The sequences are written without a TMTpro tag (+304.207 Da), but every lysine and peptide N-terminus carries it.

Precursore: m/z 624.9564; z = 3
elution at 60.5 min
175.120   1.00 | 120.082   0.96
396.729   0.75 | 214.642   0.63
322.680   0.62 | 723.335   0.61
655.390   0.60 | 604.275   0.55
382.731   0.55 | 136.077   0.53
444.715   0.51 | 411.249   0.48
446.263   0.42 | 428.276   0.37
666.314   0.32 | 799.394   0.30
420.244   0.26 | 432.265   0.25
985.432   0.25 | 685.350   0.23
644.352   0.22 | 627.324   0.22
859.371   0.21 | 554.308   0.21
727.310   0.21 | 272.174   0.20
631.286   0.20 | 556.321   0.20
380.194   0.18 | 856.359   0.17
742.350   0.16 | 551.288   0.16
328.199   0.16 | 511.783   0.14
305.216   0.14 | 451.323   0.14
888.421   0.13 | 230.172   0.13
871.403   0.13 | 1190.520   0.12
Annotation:
  175.120 y1
  120.082 imm F
  214.642 y3++
  322.680 y5++
  723.335 b4
  604.275 y10++
  444.715 y7++
  411.249 y3-NH3
  428.276 y3
  666.314 b3
  420.244 b1
  985.432 b6
  644.352 y5
  627.324 y5-NH3
  727.310 y12++
  380.194 y6++
  742.350 y6-NH3
  551.288 b2
  305.216 tag ion
  888.421 y7
  871.403 y7-NH3
  1190.520 y10-NH3
Top candidate: DMDGFDEDSEPRR
Assignment confidence: confident, 99%
Close rivals: none found
Precursor mass error: +10.3 ppm
Intensity explained: 60%
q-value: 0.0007
Protein: 45 kDa calcium-binding protein (Sdf4, Q61112)
Organism: Mus musculus
Residues whose order the peaks leave open: F5-D6, S9-E10, P11-R12

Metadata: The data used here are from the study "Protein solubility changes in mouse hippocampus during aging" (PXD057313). The sample derives from Mus musculus. The study examines how protein solubility changes in the mouse hippocampus during aging, profiling soluble and insoluble protein fractions. Samples from different ages and fractions were labelled with 18-plex TMT, pooled, and fractionated by basic pH reverse phase chromatography, so each run holds all conditions. Sample details: run type: fraction series; material: hippocampus; fraction: 8. Digestion: trypsin. Instrument: Orbitrap Exploris 480; fragmentation: HCD.